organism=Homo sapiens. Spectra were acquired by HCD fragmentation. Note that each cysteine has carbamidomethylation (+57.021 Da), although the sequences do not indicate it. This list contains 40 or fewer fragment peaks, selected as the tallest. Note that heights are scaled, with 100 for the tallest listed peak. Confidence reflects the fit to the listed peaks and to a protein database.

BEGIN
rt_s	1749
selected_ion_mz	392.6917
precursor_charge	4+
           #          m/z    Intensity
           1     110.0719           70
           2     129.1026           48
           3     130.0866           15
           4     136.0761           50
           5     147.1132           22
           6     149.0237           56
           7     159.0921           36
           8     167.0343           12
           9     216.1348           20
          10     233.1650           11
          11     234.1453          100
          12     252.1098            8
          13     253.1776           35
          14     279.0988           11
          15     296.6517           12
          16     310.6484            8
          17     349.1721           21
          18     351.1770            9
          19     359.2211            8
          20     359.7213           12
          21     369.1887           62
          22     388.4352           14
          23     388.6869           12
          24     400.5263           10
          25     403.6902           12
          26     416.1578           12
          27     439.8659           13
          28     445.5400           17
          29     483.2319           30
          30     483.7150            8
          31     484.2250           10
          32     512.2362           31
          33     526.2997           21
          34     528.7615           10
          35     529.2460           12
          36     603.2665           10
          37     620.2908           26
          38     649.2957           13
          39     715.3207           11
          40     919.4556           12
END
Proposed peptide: RPDNHWLHYDSK
Assignment confidence: 0.99
Modified residues: none; Chemical formula: C70H98N22O20; Calculated monoisotopic mass: 1566.7328 Da; Mass error: +3.1 ppm; Bond coverage: 9 of 11; From protein: Proteasome activator complex subunit 4 (PSME4, Q14997); Protein positions: 1243-1254; Protein's organism: Homo sapiens; Neutral mass: 1566.738 Da; Residues whose order the peaks leave open: R1-D3
Fragment ions: 110.0719 [immonium H]; 129.1026 [y1-18]; 130.0866 [y1-17]; 136.0761 [immonium Y]; 147.1132 [y1]; 159.0921 [immonium W]; 216.1348 [y2-18]; 234.1453 [y2]; 252.1098 [int NH]; 279.0988 [int YD]; 310.6484 [b5^2]; 349.1721 [y3]; 351.1770 [b3-18]; 369.1887 [b3]; 388.4352 [parent-17^4]; 388.6869 [parent-17^4 isotope]; 400.5263 [y9^3]; 403.6902 [b6^2]; 416.1578 [int HYD]; 445.5400 [b10^3]; 483.2319 [b4]; 512.2362 [y4]; 528.7615 [b8^2]; 603.2665 [b5-17]; 620.2908 [b5]; 649.2957 [y5]; 919.4556 [b7]